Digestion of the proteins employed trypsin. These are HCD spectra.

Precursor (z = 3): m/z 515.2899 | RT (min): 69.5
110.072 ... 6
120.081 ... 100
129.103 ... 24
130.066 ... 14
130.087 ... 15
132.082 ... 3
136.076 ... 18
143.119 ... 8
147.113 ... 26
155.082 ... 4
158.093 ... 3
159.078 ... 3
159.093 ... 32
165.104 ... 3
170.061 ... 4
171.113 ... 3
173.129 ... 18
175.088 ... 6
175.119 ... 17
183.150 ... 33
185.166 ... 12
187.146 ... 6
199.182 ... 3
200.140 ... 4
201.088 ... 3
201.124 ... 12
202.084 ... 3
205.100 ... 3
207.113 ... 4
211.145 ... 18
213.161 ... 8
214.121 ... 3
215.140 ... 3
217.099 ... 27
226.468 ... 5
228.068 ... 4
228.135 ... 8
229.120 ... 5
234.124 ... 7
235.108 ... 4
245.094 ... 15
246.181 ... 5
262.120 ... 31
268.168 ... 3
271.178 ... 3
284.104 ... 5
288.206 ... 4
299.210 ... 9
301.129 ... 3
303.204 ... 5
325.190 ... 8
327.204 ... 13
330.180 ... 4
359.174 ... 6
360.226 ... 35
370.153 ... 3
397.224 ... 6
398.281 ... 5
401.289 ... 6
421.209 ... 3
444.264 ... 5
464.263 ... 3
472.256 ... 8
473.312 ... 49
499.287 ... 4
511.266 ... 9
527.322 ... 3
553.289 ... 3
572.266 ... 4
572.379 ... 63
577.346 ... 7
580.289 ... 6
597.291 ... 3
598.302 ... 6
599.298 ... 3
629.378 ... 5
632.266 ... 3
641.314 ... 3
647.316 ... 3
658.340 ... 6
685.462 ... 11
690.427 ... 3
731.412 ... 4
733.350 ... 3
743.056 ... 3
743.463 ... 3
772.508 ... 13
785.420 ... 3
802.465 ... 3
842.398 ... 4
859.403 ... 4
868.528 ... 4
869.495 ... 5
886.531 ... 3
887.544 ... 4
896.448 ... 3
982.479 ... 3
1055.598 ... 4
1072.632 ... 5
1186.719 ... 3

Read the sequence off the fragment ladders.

Precursor (3+) at m/z 515.2899: neutral mass 1542.848 Da.

Stepping through the y ions from the C-terminus, beginning from water plus a proton (19.018):
y1 147.113: +128.095 = K
y2 246.181: +99.068 = V
y3 303.204: +57.023 = G
y4 360.226: +57.022 = G
y5 473.312: +113.086 = L/I
y6 572.379: +99.067 = V
y7 685.462: +113.083 = L/I
y8 772.508: +87.046 = S
y10 1072.632: +300.124 = a gap (could be H + Y, or N + W, in either order)
Taking the last y ion from MH+ leaves 471.22 = an unread stretch

Stepping through the b ions from the N-terminus, beginning from a proton (1.007):
b2 262.120: +261.113 = a gap (could be F + N, in either order)
b3 359.174: +97.054 = P
b4 472.256: +113.082 = L/I
b5 658.340: +186.084 = W
b7 859.403: +201.063 = a gap (could be N + S, in either order)

From b 658.340, y 772.508 and the neutral mass: 114.01 = N

From these steps alone: [261.113]PLWNSLVLGGVK. Any L could be I.

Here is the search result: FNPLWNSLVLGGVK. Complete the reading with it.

FN weighs 261.111, for the gap of 261.113.
Peptide mass: 1542.856 Da (calculated).

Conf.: probable
Annotation:
120.081: imm(F)
129.103: y1-H2O+
130.087: y1-NH3+
143.119: internal-LG-CO
147.113: y1+
159.093: imm(W)
171.113: internal-LG
173.129: internal-SL-CO
183.150: internal-PL-CO
185.166: internal-LV-CO
201.124: internal-SL
202.084: internal-NS
211.145: internal-PL
213.161: internal-LV
214.121: internal-GGV
228.135: internal-LGG
234.124: a2+
245.094: b2-NH3+
246.181: y2+
262.120: b2+
301.129: internal-WN
303.204: y3+
325.190: internal-NPL
327.204: internal-VLGG
359.174: b3+
360.226: y4+
397.224: internal-PLW
444.264: a4+
472.256: b4+
473.312: y5+
511.266: internal-NPLW
572.379: y6+
598.302: internal-PLWNS
641.314: b5-NH3+
658.340: b5+
685.462: y7+
772.508: y8+
842.398: b7-NH3+
859.403: b7+
868.528: y9-H2O+
886.531: y9+
1055.598: y10-NH3+
1072.632: y10+